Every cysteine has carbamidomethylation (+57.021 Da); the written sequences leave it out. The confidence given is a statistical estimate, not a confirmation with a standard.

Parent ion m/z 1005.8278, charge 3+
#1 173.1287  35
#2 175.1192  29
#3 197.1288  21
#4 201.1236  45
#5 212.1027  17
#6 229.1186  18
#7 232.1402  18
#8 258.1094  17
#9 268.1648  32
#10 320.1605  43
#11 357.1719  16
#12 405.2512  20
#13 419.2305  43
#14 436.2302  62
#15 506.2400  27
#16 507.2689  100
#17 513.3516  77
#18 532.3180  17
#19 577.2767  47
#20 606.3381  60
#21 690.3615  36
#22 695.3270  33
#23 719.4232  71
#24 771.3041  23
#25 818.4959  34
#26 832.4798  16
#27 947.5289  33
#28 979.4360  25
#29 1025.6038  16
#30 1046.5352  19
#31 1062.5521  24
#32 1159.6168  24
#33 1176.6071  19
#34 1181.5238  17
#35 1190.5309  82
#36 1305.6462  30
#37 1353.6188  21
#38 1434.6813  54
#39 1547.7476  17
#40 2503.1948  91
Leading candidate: EVEQNLEGEQVASLSSGVIQEVLANNMK
Est. probability: 0.60
Next best: something unlisted (confidence 0.40)
Peak identities: 201.1236: a2, 229.1186: b2, 506.2400: y4, 577.2767: y5, 690.3615: y6, 1046.5352: y9, 1159.6168: y10

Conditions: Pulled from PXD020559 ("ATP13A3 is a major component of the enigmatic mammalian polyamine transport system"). The sample originates from Cricetulus griseus. The study asks why mutant Chinese hamster ovary cells (CHO-MG) take up less polyamine and resist the polyamine synthesis inhibitor MGBG. Label-free membrane proteomics compared four biological replicates each of wild-type CHO and CHO-MG cells, alongside genome sequencing and knockdown or complementation of ATP13A3. The enzyme used for digestion was trypsin. Instrument used: Q Exactive HF. The peak lists were processed by MaxQuant, which moves fragments of known charge to their 1+ m/z.